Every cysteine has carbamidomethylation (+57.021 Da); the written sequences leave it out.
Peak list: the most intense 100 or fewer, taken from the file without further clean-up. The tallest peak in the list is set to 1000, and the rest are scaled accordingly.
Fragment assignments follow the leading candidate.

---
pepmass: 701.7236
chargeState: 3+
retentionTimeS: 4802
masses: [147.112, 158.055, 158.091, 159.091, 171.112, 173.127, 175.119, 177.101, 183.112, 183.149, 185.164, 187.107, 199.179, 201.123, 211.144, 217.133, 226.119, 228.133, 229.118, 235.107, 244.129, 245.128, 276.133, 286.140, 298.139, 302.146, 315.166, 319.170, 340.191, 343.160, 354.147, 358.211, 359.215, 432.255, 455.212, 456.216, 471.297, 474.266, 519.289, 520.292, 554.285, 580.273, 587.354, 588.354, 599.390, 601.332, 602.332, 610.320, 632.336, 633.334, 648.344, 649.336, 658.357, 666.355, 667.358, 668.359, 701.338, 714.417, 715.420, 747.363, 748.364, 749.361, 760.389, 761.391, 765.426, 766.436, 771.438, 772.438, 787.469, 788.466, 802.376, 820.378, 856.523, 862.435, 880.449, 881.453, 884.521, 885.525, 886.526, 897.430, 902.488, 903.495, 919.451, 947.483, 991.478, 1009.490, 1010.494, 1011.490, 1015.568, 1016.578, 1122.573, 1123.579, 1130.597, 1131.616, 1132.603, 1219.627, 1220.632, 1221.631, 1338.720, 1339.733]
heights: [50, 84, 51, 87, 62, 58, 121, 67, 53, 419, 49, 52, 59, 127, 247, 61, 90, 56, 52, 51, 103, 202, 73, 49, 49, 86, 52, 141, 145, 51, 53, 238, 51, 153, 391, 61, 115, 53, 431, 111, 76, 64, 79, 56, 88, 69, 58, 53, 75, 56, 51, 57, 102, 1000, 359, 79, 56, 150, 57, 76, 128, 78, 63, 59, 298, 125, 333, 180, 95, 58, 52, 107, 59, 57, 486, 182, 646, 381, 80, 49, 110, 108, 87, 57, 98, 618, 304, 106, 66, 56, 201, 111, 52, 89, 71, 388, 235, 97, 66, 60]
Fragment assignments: no ion series assigned
ID: unknown
Measured neutral mass: 2102.149 Da

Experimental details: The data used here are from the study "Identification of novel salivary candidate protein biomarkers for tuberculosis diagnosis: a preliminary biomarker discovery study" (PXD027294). The sample material stems from Homo sapiens. Proteins were digested with trypsin. The fragmentation method was HCD, and the measurements were made on Q Exactive.